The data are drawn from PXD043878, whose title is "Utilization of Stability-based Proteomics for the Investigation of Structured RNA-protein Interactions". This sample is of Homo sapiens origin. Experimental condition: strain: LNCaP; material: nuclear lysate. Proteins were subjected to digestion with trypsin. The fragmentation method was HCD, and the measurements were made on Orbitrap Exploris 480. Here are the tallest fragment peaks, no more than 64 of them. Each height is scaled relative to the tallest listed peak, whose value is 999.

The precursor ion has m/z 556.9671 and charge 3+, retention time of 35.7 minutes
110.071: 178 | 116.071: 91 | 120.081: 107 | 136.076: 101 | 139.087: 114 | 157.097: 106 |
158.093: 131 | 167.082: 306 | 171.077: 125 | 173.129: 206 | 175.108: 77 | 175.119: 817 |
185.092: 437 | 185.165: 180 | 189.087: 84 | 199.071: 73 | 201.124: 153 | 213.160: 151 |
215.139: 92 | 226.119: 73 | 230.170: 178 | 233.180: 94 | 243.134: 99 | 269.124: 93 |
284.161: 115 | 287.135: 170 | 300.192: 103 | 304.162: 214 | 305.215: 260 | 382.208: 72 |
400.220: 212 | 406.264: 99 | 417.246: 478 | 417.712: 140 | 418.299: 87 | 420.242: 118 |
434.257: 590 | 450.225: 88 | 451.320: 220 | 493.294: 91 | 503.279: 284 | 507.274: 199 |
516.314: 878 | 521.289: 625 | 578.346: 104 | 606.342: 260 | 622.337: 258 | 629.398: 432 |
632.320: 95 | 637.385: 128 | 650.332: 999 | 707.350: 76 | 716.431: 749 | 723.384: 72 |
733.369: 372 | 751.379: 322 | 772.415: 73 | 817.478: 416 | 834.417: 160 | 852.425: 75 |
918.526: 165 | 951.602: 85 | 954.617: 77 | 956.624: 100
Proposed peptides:
- (+304.21)-ESETTTSLVLER 99%
Theoretical neutral mass: 1667.8902 Da | Intensity explained: 72% | Cleavages seen: 11 of 11 | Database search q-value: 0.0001 | Organism: Homo sapiens | Precursor neutral mass: 1667.879 Da | Termini: one end was not made by the enzyme
Fragment assignments:
110.071: 178 "?" | 116.071: 91 "?" | 120.081: 107 "?" | 136.076: 101 "?" | 139.087: 114 "?" | 157.097: 106 "?" |
158.093: 131 "y1-NH3" | 167.082: 306 "?" | 171.077: 125 "internal TS-H2O" | 173.129: 206 "internal SL-CO" | 175.108: 77 "?" | 175.119: 817 "y1" |
185.092: 437 "?" | 185.165: 180 "internal LV-CO" | 189.087: 84 "internal TS" | 199.071: 73 "?" | 201.124: 153 "internal SL" | 213.160: 151 "internal LV" |
215.139: 92 "internal LE-CO" | 226.119: 73 "?" | 230.170: 178 "?" | 233.180: 94 "?" | 243.134: 99 "internal LE" | 269.124: 93 "?" |
284.161: 115 "?" | 287.135: 170 "y2-NH3" | 300.192: 103 "internal SLV" | 304.162: 214 "y2" | 305.215: 260 "intact tag" | 382.208: 72 "?" |
400.220: 212 "y3-NH3" | 406.264: 99 "a1" | 417.246: 478 "y3" | 417.712: 140 "?" | 418.299: 87 "?" | 420.242: 118 "?" |
434.257: 590 "b1" | 450.225: 88 "?" | 451.320: 220 "?" | 493.294: 91 "a2" | 503.279: 284 "b2-H2O" | 507.274: 199 "?" |
516.314: 878 "y4" | 521.289: 625 "b2" | 578.346: 104 "?" | 606.342: 260 "?" | 622.337: 258 "a3" | 629.398: 432 "y5" |
632.320: 95 "b3-H2O" | 637.385: 128 "?" | 650.332: 999 "b3" | 707.350: 76 "?" | 716.431: 749 "y6" | 723.384: 72 "a4" |
733.369: 372 "b4-H2O" | 751.379: 322 "b4" | 772.415: 73 "?" | 817.478: 416 "y7" | 834.417: 160 "b5-H2O" | 852.425: 75 "b5" |
918.526: 165 "y8" | 951.602: 85 "?" | 954.617: 77 "?" | 956.624: 100 "?"